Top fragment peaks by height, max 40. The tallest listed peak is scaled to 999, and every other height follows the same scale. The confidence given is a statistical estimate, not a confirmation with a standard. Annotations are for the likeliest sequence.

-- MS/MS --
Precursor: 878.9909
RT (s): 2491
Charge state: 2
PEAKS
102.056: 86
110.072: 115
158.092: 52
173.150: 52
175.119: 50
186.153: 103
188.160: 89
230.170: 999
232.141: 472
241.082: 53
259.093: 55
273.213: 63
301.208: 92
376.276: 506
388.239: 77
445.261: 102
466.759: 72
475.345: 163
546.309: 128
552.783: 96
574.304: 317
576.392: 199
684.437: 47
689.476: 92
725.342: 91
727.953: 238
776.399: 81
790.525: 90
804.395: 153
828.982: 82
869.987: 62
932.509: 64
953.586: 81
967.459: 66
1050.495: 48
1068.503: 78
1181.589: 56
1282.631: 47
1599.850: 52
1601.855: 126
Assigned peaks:
376.276: y1 +K[TMT6plex]
475.345: y2 +V
576.392: y3 +T
689.476: y4 +L
790.525: y5 +T
953.586: y6 +Y
804.395: b5
967.459: b6 +Y
1068.503: b7 +T
1181.589: b8 +L
1282.631: b9 +T
1050.495: b7-H2O
776.399: a5
869.987: precursor-H2O++
230.170: tag ion
Candidate: [TMT6plex]-SDSGK[Succinyl]YTLTVK[TMT6plex]
Posterior probability: 90%
Molecular formula: C72[13C]8H131N15[15N]2O26
Precursor mass error: +0.7 ppm
Bonds covered: 6 of 10
Source protein: Titin (Ttn, A2ASS6)
Residues: 30902-30912
Protein's organism: Mus musculus
Order taken from the database: S1-K5

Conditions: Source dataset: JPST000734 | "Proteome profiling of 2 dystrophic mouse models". The sample originates from Mus musculus. Experimental condition: strain: C57BL/6 background; material: tibialis anterior muscle; health: mixed: healthy and Duchenne muscular dystrophy models; multiplexed genotypes: wild type, mdx, mdx52 (3 mice each); fraction: IEF fraction 37. The proteins underwent trypsin digestion. Mass spectrometer: Q Exactive. Fragmentation method: HCD.